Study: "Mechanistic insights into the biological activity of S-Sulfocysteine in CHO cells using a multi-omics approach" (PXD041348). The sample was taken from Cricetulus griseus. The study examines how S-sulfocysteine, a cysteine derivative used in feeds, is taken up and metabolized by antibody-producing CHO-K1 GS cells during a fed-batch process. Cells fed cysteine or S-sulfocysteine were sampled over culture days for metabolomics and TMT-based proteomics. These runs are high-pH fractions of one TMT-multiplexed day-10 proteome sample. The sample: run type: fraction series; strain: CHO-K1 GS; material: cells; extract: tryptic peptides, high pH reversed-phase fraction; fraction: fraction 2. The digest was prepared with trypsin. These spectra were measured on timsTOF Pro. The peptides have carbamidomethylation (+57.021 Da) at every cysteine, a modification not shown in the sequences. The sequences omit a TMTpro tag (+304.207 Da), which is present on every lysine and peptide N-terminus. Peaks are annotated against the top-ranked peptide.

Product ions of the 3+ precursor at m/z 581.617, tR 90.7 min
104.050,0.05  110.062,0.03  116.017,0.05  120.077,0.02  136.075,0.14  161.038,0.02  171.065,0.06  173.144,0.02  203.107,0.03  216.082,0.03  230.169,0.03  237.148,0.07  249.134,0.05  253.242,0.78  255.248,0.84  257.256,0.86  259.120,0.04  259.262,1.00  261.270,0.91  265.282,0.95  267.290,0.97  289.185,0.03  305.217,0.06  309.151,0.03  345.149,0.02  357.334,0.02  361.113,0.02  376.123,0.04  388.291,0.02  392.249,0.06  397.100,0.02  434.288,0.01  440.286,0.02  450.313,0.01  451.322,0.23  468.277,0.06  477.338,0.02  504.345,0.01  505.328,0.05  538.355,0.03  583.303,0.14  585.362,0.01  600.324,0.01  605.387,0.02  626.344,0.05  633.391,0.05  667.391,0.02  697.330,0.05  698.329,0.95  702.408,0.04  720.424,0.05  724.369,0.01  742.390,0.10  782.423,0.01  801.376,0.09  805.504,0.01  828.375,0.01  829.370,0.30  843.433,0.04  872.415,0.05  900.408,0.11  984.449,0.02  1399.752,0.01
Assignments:
451.322 → y1
742.390 → y3
843.433 → y4
468.277 → b1
583.303 → b2
698.329 → b3
829.370 → b4
900.408 → b5
434.288 → y1-NH3
440.286 → a1
801.376 → a4
872.415 → a5
136.075 → immonium Y
Putative peptide: YDDMATCMK - 99%
Chemical formula: C61[13C]14H121N13[15N]4O23S3 | Monoisotopic mass: 1741.8334 Da | Explained intensity: 23% | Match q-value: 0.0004 | Observed mass: 1741.829 Da | Order not shown by the fragments: C7-M8